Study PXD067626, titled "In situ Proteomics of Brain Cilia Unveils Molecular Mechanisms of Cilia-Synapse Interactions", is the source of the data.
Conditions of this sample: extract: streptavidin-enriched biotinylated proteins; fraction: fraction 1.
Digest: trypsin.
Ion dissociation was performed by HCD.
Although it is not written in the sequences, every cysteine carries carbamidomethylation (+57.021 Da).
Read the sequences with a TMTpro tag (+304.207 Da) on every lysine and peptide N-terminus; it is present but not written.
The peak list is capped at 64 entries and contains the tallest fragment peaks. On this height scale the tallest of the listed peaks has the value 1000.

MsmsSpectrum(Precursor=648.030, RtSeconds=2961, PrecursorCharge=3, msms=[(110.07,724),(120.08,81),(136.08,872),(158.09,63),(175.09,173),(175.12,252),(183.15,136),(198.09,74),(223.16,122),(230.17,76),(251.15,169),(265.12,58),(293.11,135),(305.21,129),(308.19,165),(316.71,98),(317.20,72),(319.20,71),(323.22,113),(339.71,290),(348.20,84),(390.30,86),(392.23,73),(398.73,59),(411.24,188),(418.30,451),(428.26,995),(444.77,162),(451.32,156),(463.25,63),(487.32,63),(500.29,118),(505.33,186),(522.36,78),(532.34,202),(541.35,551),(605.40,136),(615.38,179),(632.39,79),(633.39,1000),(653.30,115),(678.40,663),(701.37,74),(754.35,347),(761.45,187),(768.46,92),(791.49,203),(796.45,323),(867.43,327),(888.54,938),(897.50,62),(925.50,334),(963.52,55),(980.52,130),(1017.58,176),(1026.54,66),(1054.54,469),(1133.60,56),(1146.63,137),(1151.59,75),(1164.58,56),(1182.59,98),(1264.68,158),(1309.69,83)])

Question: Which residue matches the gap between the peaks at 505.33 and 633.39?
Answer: The gap equals 128.06 and corresponds to glutamine (Q), which has a residue mass of 128.06.

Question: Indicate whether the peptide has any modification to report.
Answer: Yes, the peptide is modified: deamidation on Q5.

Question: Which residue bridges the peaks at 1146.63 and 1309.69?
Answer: Spacing 163.06 -> tyrosine (Y), residue mass 163.06.

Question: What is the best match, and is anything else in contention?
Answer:
#1 LSQYQ(+0.98)EPIHLPGVR [high, 99%]

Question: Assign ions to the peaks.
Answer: 633.39 is b3, 428.26 is y4, 888.54 is y8, 136.08 is imm(Y), 110.07 is imm(H), 678.40 is y6, 541.35 is y5, 1054.54 is b6, 418.30 is b1, 925.50 is b5, 796.45 is b4, 339.71 is y6++, 175.12 is y1, 791.49 is y7, 411.24 is y4-NH3, 505.33 is b2, 615.38 is b3-H2O, 1017.58 is y9, 251.15 is internal IH, 444.77 is y8++, 1264.68 is b8, 1146.63 is y10, 605.40 is a3, 293.11 is internal YQ(+0.98), 305.21 is cleaved tag, 223.16 is internal IH-CO, 500.29 is y9-H2O++, 768.46 is a4, 390.30 is a1, 348.20 is internal PIH, 1309.69 is y11, 1151.59 is b7, 701.37 is b9++, 1026.54 is a6, 487.32 is b2-H2O, 158.09 is y1-NH3, 897.50 is a5, 265.12 is internal YQ(+0.98)-CO

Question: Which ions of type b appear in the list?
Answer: b1, b2, b3, b4, b5, b6, b7, b8 and b9.

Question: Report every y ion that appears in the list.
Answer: y1, y4, y5, y6, y7, y8, y9, y10 and y11.